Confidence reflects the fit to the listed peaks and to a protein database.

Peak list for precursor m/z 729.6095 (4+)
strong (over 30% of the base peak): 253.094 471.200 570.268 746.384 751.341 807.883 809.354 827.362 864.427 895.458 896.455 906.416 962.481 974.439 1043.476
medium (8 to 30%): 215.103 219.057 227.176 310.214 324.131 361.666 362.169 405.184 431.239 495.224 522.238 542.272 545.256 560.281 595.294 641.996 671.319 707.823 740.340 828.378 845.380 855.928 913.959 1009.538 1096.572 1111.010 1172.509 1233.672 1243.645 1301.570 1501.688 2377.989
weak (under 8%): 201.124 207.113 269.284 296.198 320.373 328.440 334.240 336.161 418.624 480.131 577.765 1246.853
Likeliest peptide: DHAFVTSSFPVILSIEEHC(+57.02)SVEQQR (near certain)
Mods: carbamidomethylation on C19
Chemical formula: C127H195N35O42S
Cleavages seen: 19 of 24
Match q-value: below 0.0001
Taxon: Mus musculus
Neutral mass: 2914.409 Da
Order taken from the database: D1-H2, S20-V21, Q23-R25
Annotation: 201.124: internal-VT; 227.176: internal-IL; 253.094: b2; 310.214: internal-PVI; 324.131: b3; 336.161: b6++; 431.239: y3; 471.200: b4; 522.238: y8++; 542.272: y4-H2O; 545.256: b10++; 560.281: y4; 570.268: b5; 577.765: y9-H2O++; 641.996: y16+++; 671.319: b6; 707.823: y11++; 740.340: b7-H2O; 746.384: y6; 751.341: y12++; 807.883: y13++; 827.362: b8-H2O; 845.380: b8; 864.427: y14++; 906.416: y7; 913.959: y15++; 962.481: y16++; 974.439: b9-H2O; 1043.476: y8; 1172.509: y9; 1301.570: y10; 1501.688: y12

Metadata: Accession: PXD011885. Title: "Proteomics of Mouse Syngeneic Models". Material from Mus musculus was analysed. Sample details: strain: A20; tumor type: B cell lymphoma; extract: membrane-enriched fraction. The peptides result from digestion with trypsin. Setup: Q Exactive, HCD.